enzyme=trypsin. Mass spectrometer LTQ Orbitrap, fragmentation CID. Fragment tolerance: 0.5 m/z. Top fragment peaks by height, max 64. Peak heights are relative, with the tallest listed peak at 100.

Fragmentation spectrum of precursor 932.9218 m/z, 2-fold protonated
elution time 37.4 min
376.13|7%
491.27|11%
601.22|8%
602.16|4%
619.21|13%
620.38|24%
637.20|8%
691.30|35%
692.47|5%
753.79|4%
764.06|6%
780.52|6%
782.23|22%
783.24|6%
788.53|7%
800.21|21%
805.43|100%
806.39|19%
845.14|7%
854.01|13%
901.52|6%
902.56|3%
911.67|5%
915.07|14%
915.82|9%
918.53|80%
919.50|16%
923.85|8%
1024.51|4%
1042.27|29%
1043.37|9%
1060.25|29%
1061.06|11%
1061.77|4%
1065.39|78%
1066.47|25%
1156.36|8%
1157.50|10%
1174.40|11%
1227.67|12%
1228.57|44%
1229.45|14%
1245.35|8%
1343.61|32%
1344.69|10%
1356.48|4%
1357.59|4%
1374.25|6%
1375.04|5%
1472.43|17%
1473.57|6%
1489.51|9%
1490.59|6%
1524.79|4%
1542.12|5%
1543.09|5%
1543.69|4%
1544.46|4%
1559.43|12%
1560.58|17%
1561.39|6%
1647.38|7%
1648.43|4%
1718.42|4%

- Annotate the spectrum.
  376.13: y_4
491.27: y_5
619.21: b_6-H2O
620.38: y_6
637.20: b_6
691.30: y_7
692.47: y_7 13C
780.52: y_14++
782.23: b_7-H2O
783.24: b_7-H2O 13C
800.21: b_7
805.43: y_8
806.39: y_8 13C
854.01: y_15++
901.52: y_9-NH3
902.56: y_9-NH3 13C
918.53: y_9
919.50: y_9 13C
923.85: p-H2O++
1042.27: b_9-H2O
1043.37: b_9-H2O 13C
1060.25: b_9
1061.06: b_9 13C
1065.39: y_10
1066.47: y_10 13C
1156.36: b_10-H2O
1157.50: b_10-NH3
1174.40: b_10
1227.67: b_11-H2O
1228.57: y_11
1229.45: y_11 13C
1245.35: b_11
1343.61: y_12
1344.69: y_12 13C
1356.48: b_12-H2O
1472.43: y_13 or b_13-NH3
1489.51: b_13
1490.59: b_13 13C
1543.69: b_14-NH3
1559.43: y_14
1560.58: b_14
1561.39: b_14 13C

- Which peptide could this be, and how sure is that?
  TGFSEDYFLNAEDASAK (99%)

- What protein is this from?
  Cytidylate kinase (cmk_3, A0A136WBG4, Anaerotignum neopropionicum), residues 45 to 61.

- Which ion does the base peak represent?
  m/z 805.43: y_8, the last 8 residues (NAEDASAK), charge 1+.

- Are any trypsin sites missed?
  None present.